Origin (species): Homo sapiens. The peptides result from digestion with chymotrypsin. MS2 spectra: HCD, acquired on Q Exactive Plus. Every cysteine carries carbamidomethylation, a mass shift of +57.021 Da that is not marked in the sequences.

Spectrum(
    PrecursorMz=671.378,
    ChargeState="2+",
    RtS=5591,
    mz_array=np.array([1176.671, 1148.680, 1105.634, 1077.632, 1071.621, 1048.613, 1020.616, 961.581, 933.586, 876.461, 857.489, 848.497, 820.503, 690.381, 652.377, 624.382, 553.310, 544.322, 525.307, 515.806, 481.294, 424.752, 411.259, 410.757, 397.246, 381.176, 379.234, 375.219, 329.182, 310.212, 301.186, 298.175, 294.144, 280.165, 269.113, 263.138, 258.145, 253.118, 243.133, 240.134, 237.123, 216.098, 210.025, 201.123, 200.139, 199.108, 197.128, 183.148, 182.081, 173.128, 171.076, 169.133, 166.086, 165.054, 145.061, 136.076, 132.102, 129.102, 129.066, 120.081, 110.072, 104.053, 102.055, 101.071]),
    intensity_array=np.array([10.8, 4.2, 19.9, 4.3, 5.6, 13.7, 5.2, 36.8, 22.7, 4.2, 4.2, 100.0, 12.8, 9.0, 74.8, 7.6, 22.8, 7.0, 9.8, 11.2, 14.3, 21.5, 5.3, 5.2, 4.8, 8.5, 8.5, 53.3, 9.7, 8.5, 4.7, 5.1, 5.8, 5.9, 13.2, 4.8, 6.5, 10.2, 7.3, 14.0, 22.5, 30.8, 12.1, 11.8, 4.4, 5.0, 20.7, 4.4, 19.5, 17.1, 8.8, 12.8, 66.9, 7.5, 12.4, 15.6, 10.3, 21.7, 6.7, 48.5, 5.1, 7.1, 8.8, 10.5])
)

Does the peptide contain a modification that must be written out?
No reportable modification.

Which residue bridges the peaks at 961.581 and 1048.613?
The match is serine (S): gap 87.032, residue mass 87.032.

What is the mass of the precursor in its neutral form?
1340.741 Da = 2 × (m/z − 1.00728).

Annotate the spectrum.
{"848.497": "b8", "652.377": "b6", "166.086": "y1", "375.219": "b7(2+)", "120.081": "imm. F", "961.581": "b9", "216.098": "int(SGA)", "553.310": "b5", "933.586": "a9", "237.123": "y2", "424.752": "b8(2+)", "197.128": "int(VP)", "1105.634": "b11", "173.128": "int(IS-CO)", "481.294": "b9(2+)", "240.134": "int(ISG-H2O)", "1048.613": "b10", "169.133": "int(VP-CO)", "820.503": "a8", "145.061": "int(SG)", "201.123": "int(IS)", "515.806": "b10-H2O(2+)", "1176.671": "b12", "101.071": "int(GA-CO)", "329.182": "int(ISGA)", "690.381": "y7", "102.055": "imm. E", "381.176": "y4", "310.212": "int(PVI)", "624.382": "a6", "129.066": "int(GA)", "258.145": "int(ISG)", "294.144": "y3", "1020.616": "a10", "397.246": "int(PVIS)", "1077.632": "a11", "1148.680": "a12"}

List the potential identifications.
1) VRAPEVPVISGAF 0.99

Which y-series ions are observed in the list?
y1, y2, y3, y4 and y7.